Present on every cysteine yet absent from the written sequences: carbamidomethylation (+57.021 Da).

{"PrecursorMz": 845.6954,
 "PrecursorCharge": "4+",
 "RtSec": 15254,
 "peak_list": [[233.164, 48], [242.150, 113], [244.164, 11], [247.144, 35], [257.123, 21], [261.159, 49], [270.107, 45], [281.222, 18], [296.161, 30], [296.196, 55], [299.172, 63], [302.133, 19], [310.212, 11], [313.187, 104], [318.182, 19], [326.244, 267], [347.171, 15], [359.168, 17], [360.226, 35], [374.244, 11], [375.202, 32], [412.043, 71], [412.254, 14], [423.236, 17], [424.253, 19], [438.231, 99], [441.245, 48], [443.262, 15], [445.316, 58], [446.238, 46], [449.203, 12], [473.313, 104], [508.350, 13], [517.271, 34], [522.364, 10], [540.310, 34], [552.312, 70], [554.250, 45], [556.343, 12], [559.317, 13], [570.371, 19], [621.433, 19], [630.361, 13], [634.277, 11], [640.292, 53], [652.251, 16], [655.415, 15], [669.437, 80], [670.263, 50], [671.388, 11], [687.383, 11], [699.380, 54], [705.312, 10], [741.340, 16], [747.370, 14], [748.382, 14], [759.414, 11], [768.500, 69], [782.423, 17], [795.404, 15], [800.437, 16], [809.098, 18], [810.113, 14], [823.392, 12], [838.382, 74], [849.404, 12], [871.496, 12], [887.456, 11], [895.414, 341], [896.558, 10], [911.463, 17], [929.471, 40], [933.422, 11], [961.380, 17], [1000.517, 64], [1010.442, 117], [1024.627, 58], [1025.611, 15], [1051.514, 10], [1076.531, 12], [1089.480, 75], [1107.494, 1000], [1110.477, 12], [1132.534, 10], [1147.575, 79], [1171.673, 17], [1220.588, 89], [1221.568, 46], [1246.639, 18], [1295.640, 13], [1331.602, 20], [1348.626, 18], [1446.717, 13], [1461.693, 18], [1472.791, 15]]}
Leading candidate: VLIFPVVQQFTEAFVQALQIPDGPTSDSGFK at M+1
Confidence: 85%
PTMs: none
Molecular formula: C158H240N36O46
Monoisotopic mass: 3377.7547 Da
From protein: Importin-9 (IPO9, Q96P70)
Organism: Homo sapiens
Observed mass: 3378.752 Da (M+1 peak)
Peak identities: 233.164 is internal IF-CO; 242.150 is internal LQ; 247.144 is internal FV; 257.123 is internal QQ; 261.159 is internal IF; 270.107 is internal PDG; 296.196 is internal PVV; 299.172 is internal VQA; 302.133 is internal TEA; 313.187 is internal QAL; 318.182 is internal AFV; 326.244 is b(3)+; 374.244 is internal LIF; 375.202 is internal FVQ; 412.254 is internal VQAL; 424.253 is internal PVVQ; 438.231 is y(4)+; 441.245 is internal QALQ; 443.262 is internal FPVV; 445.316 is a(4)+; 446.238 is internal AFVQ; 449.203 is internal FTEA; 473.313 is b(4)+; 552.312 is internal PVVQQ; 554.250 is y(11)++; 570.371 is b(5)+; 640.292 is y(6)+; 669.437 is b(6)+; 699.380 is internal PVVQQF; 741.340 is y(7)+; 768.500 is b(7)+; 838.382 is y(8)+; 895.414 is y(9)+; 896.558 is b(8)+; 1010.442 is y(10)+; 1024.627 is b(9)+; 1089.480 is y(11)-H2O+; 1107.494 is y(11)+; 1171.673 is b(10)+; 1220.588 is y(12)+; 1331.602 is y(13)-NH3+; 1348.626 is y(13)+; 1461.693 is y(14)+; 1472.791 is b(13)+

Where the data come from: The sample was obtained from Homo sapiens. Sample details: material: cell line; strain: OVSAHO. Digestion was done with trypsin. Which fragmentation method? HCD.